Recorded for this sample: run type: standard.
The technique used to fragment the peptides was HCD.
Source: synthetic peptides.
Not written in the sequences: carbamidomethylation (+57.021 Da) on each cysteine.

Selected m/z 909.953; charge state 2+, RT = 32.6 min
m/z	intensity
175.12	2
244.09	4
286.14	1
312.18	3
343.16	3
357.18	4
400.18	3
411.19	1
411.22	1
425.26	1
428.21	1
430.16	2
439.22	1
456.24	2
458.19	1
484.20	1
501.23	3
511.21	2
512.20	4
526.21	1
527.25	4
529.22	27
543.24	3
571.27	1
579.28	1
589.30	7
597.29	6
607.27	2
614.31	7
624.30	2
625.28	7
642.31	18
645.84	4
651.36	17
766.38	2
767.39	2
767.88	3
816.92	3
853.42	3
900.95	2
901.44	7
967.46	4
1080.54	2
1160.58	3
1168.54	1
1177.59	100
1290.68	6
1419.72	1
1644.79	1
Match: ADVNEIPLNSDPEIHR (0.99)
PTMs: none
Bonds covered: 13 of 15
Neutral mass: 1817.891 Da
Fragment matches: 175.12 -> y1 | 312.18 -> y2 | 425.26 -> y3 | 651.36 -> y5 | 766.38 -> y6 | 853.42 -> y7 | 967.46 -> y8 | 1080.54 -> y9 | 1177.59 -> y10 | 589.30 -> y10(2+) | 1290.68 -> y11 | 645.84 -> y11(2+) | 1419.72 -> y12 | 767.39 -> y13(2+) | 816.92 -> y14(2+) | 286.14 -> b3 | 400.18 -> b4 | 529.22 -> b5 | 642.31 -> b6 | 1168.54 -> b11 | 1644.79 -> b15 | 1160.58 -> y10-NH3 | 511.21 -> b5-H2O | 512.20 -> b5-NH3 | 624.30 -> b6-H2O | 625.28 -> b6-NH3 | 501.23 -> a5 | 614.31 -> a6 | 900.95 -> parent-H2O(2+) | 901.44 -> parent-NH3(2+) | 244.09 -> NE internal | 343.16 -> VNE internal | 357.18 -> NEI internal | 456.24 -> VNEI internal | 458.19 -> DVNE internal | 527.25 -> PLNSD internal | 767.88 -> y13(2+) 13C